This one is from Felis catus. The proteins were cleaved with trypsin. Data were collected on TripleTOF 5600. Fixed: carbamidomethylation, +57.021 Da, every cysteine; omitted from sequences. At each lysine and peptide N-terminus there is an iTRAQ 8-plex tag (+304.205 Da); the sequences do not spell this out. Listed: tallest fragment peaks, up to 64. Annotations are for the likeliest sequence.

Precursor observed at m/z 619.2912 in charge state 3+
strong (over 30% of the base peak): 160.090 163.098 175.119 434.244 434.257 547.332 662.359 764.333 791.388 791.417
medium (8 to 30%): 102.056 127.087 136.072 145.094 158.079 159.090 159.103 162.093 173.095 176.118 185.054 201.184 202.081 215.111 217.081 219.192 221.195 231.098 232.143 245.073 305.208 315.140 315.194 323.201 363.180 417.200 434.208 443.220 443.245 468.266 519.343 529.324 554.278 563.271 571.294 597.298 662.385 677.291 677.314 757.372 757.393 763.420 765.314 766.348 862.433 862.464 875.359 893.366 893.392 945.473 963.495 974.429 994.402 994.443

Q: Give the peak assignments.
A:
  175.119 y1+
  232.143 y2+
  363.180 y3+
  563.271 y5+
  677.314 y6+
  764.333 y7+
  893.366 y8+
  994.443 y9+
  434.257 b1+
  547.332 b2+
  662.359 b3+
  791.417 b4+
  862.433 b5+
  963.495 b6+
  215.111 y2-NH3+
  875.359 y8-H2O+
  529.324 b2-H2O+
  945.473 b6-H2O+
  519.343 a2+
  202.081 internal SN
  217.081 internal ES
  231.098 internal TE
  102.056 imm. E

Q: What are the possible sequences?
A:
- ELDEATESNEAMGR [99%]